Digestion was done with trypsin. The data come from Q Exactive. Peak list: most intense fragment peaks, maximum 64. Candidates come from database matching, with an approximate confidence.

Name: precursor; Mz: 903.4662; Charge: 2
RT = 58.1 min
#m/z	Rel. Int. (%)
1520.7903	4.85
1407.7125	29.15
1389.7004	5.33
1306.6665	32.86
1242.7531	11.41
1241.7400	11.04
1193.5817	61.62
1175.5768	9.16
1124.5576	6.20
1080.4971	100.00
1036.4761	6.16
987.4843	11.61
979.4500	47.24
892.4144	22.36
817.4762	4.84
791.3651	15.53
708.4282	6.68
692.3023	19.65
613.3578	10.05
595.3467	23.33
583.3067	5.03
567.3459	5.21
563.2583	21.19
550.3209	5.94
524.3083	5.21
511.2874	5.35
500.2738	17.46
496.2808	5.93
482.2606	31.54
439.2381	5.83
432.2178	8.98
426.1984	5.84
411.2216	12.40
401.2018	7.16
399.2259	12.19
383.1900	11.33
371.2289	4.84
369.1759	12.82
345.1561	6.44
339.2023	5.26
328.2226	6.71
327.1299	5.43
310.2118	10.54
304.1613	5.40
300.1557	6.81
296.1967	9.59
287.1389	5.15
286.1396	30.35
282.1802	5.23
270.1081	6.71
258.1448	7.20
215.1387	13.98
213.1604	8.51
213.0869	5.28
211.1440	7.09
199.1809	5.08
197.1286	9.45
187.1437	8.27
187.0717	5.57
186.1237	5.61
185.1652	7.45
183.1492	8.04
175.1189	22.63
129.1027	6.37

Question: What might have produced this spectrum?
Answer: ADVLTLLTSTVEMQER
Match confidence: high, 99%
Alternatives: -

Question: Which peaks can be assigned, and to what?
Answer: y9 1080.4971, y10 1193.5817, y8 979.4500, y11 1306.6665, b5-H2O 482.2606, b3 286.1396, y12 1407.7125, b6-H2O 595.3467, y1 175.1189, y7 892.4144, y4 563.2583, y5 692.3023, b5 500.2738, y6 791.3651, internal LT 215.1387, b4 399.2259, internal LTL-H2O 310.2118, b6 613.3578, internal LT-H2O 197.1286, y10-H2O 1175.5768, y3 432.2178, internal VL 213.1604, internal LT-CO 187.1437, internal VL-CO 185.1652, a3 258.1448, internal LTL 328.2226, b7-H2O 708.4282, b2 187.0717, y2 304.1613, y12-H2O 1389.7004, y2-NH3 287.1389, y13 1520.7903, a4 371.2289

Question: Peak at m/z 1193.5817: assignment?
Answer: The peak at m/z 1193.5817 comes from y10, that is, the last 10 residues (LTSTVEMQER), charge 1+.

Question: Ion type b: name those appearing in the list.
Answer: b2, b3, b4, b5 and b6.